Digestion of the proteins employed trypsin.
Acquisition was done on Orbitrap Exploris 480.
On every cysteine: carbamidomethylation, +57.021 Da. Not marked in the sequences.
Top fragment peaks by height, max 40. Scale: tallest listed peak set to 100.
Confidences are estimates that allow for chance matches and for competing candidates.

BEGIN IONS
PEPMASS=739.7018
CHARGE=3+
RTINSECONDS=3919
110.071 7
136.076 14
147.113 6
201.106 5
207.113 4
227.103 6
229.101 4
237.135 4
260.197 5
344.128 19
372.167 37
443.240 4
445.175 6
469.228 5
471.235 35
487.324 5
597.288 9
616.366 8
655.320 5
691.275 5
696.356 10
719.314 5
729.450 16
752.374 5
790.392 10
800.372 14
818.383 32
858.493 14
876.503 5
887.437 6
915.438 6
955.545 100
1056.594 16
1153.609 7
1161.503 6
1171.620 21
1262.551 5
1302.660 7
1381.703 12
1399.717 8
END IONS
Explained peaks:
* 147.113 = y1 +K
* 260.197 = y2 +L
* 487.324 = y4 +QV
* 616.366 = y5 +E
* 729.450 = y6 +L
* 858.493 = y7 +E
* 955.545 = y8 +P
* 1056.594 = y9 +T
* 1171.620 = y10 +D
* 1302.660 = y11 +M
* 1399.717 = y12 +P
* 372.167 = b3 +AYH
* 471.235 = b4 +V
* 655.320 = b6 +PS
* 818.383 = b7 +Y
* 915.438 = b8 +P
* 1161.503 = b10 +MD
* 1262.551 = b11 +T
* 1153.609 = y10-H2O
* 1381.703 = y12-H2O
* 800.372 = b7-H2O
* 207.113 = a2
* 443.240 = a4
* 790.392 = a7
* 887.437 = a8
* 201.106 = internal PM-CO
* 227.103 = internal PE
* 229.101 = internal PM
* 237.135 = internal HV
* 344.128 = internal PMD
* 445.175 = internal PMDT
* 469.228 = internal PELE
* 597.288 = internal PELEQ
* 691.275 = internal PSYPMD
* 696.356 = internal PELEQV
* 110.071 = imm(H)
* 136.076 = imm(Y)
Ranked matches:
  AYHVPSYPMDTPELEQVLK (prob. 99%)
Modified residues: none | Error: +0.5 ppm | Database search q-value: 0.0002 | Observed mass: 2216.084 Da | Cleavage: one end was not made by the enzyme | Residues the ladder does not order: A1-H3, P5-S6, Q16-V17